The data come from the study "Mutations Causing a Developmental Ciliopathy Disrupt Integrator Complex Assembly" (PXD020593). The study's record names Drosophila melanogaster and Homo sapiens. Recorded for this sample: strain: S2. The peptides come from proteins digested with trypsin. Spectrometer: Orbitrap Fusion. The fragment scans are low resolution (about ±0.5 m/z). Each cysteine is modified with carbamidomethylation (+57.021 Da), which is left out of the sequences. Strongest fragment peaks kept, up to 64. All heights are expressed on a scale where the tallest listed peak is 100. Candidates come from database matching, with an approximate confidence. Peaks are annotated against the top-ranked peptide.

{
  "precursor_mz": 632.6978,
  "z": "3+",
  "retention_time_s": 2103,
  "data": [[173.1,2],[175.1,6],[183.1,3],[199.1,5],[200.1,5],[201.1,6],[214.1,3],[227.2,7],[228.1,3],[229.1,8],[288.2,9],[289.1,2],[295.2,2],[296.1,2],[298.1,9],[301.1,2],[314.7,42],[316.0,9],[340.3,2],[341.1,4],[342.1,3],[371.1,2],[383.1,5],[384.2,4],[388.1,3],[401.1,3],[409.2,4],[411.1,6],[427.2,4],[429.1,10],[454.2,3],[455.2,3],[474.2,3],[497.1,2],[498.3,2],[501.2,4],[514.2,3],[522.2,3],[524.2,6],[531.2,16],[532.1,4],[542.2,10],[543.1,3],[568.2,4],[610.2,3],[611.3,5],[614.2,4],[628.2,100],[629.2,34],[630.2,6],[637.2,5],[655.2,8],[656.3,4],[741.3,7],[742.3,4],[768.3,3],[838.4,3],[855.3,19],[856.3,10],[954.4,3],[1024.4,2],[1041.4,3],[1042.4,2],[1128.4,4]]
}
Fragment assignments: 175.1 is y(1), 229.1 is b(2), 288.2 is y(2), 298.1 is b(3)-18, 314.7 is y(6)^2, 316.0 is b(3), 371.1 is y(7)^2, 411.1 is b(4)-18, 429.1 is b(4), 474.2 is y(4), 524.2 is b(5)-18, 531.2 is y(5), 532.1 is y(5) 13C, 542.2 is b(5), 543.1 is b(5) 13C, 610.2 is y(6)-18, 628.2 is y(6), 629.2 is y(6) 13C, 637.2 is b(6)-18, 655.2 is b(6), 656.3 is b(6) 13C, 741.3 is y(7), 742.3 is y(7) 13C, 768.3 is b(7), 855.3 is y(8), 856.3 is y(8) 13C, 954.4 is y(9), 1128.4 is y(11)
Suggested sequence: LDSILLLSSVNLPGGELR - 99%
Mods: none
Calculated monoisotopic mass: 1895.0728 Da
Precursor mass error: -0.6 ppm
Bond coverage: 14 of 17
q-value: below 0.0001
Observed mass: 1895.072 Da